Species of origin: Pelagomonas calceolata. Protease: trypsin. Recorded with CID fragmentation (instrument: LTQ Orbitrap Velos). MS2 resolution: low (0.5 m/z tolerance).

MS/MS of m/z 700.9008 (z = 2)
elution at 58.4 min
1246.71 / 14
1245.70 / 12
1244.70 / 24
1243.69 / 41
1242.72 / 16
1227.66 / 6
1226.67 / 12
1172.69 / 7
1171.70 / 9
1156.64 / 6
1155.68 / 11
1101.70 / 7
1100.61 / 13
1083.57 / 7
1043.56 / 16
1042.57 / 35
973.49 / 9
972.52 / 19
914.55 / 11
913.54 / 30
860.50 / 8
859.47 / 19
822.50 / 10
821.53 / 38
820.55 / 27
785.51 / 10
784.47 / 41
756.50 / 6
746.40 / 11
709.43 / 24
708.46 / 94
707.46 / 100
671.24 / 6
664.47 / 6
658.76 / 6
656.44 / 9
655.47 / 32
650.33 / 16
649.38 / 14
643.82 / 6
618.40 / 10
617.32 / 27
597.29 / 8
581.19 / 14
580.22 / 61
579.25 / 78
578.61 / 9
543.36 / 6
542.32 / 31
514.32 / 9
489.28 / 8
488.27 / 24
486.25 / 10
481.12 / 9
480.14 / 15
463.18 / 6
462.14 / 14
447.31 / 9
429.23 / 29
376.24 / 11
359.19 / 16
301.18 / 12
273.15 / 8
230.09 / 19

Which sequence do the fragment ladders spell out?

The precursor is at m/z 700.9008, its charge is 2+, and its neutral mass is 1399.787 Da.

y series, C-terminal residue first, counted from water plus a proton (19.018):
y? 359.19: +340.17 = unidentified residues
y? 488.27: +129.08 = E
y? 617.32: +129.05 = E
y? 746.40: +129.08 = E
y? 859.47: +113.07 = L/I
y? 972.52: +113.05 = L/I
y? 1100.61: +128.09 = Q
MH+ - last y ion: 300.18 = A with the terminal +229.16

b series | from N-terminus | start H+ (1.007):
b1 301.18: +300.17 = A with the terminal +229.16
b2 429.23: +128.05 = Q
b3 542.32: +113.09 = L/I
b4 655.47: +113.15 = L/I
b5 784.47: +129.00 = E
b6 913.54: +129.07 = E
b7 1042.57: +129.03 = E
b8 1155.68: +113.11 = L/I
b9 1226.67: +70.99 = A
Subtracting water and the last b ion from MH+: 156.11 = R

The peptide comes out as (tmt)-AQLLEEELAR, calculated mass 1399.787 Da. These steps cannot tell L from I.

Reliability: high
Matched peaks:
- 273.15: a1
- 301.18: b1
- 359.19: y3
- 429.23: b2
- 488.27: y4
- 489.28: y4+i
- 514.32: a3
- 542.32: b3
- 543.36: b3+i
- 617.32: y5
- 618.40: y5+i
- 655.47: b4
- 656.44: b4+i
- 746.40: y6
- 756.50: a5
- 784.47: b5
- 785.51: b5+i
- 859.47: y7
- 860.50: y7+i
- 913.54: b6
- 914.55: b6+i
- 972.52: y8
- 973.49: y8+i
- 1042.57: b7
- 1043.56: b7+i
- 1083.57: y9-NH3
- 1100.61: y9
- 1101.70: y9+i
- 1155.68: b8
- 1156.64: b8+i
- 1226.67: b9
- 1227.66: b9+i